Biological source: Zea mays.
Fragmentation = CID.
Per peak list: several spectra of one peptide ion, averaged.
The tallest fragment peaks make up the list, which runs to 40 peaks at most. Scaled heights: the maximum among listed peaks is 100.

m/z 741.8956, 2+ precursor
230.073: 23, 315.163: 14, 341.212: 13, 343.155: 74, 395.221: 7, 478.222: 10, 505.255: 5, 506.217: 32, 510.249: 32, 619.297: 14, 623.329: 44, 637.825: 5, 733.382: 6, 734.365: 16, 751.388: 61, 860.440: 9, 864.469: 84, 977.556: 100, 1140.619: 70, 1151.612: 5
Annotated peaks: 977.556: y8; 864.469: y7; 343.155: b3; 1140.619: y9; 751.388: y6; 623.329: y5; 506.217: b4; 510.249: y4; 230.073: b2; 734.365: y6-NH3; 315.163: a3; 619.297: b5; 478.222: a4; 860.440: b7; 395.221: y3; 733.382: precursor-NH3(2+); 505.255: internal-DLYL
Best match: NDLYLLQIDTFK
Conf.: confident, 99%
Modified residues: none; Theoretical neutral mass: 1481.7766 Da; Explained intensity: 96%; Bonds covered: 8 of 11; Stretches of unproven order: N1-D2, T10-K12